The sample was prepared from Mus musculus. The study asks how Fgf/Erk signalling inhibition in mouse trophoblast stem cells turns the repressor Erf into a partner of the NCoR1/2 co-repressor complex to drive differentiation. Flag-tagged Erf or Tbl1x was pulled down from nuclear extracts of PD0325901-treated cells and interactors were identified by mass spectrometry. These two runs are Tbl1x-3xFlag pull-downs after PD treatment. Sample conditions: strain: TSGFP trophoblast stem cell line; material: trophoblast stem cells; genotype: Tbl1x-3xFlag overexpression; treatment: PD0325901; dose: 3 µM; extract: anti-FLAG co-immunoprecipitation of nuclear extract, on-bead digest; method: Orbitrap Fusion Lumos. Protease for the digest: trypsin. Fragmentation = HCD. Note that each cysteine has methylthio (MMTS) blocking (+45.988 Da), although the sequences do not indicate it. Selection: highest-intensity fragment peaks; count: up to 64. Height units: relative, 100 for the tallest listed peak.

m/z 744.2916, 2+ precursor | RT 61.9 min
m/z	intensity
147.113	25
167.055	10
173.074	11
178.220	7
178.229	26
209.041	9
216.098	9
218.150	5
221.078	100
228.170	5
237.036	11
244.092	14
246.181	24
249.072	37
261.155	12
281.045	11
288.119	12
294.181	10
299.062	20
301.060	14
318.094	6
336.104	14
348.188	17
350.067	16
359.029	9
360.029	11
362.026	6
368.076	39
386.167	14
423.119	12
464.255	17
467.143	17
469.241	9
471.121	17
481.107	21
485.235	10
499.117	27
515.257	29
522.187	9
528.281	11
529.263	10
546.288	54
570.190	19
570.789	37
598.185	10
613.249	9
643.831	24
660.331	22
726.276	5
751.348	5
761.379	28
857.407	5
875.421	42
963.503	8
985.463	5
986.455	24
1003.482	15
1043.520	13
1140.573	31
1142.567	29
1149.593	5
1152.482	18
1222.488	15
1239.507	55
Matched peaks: y1 +K 147.113; y2 +N 261.155; y3 +S 348.188; y5 +PT 546.288; y6 +N 660.331; y7 +T 761.379; y8 +N 875.421; y9 +Q 1003.482; y10 +C 1152.482; y11 +S 1239.507; b2 +CV 249.072; b3 +S 336.104; y5-H2O 528.281; y5-NH3 529.263; y8-H2O 857.407; y9-H2O 985.463; y9-NH3 986.455; y11-NH3 1222.488; b3-H2O 318.094; a2 221.078; internal-SC-CO 209.041; internal-NT 216.098; internal-SC 237.036
Best hit: CVSCQNTNPTSNK
Confidence: 0.99
Competing matches: none found
PTMs: only the fixed ones; Chemical formula: C55H94N18O22S4; Bonds covered: 10 of 12; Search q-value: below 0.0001; From protein: E3 SUMO-protein ligase RanBP2 (Ranbp2, Q9ERU9); Position in protein: 1366-1378; Precursor neutral mass: 1486.569 Da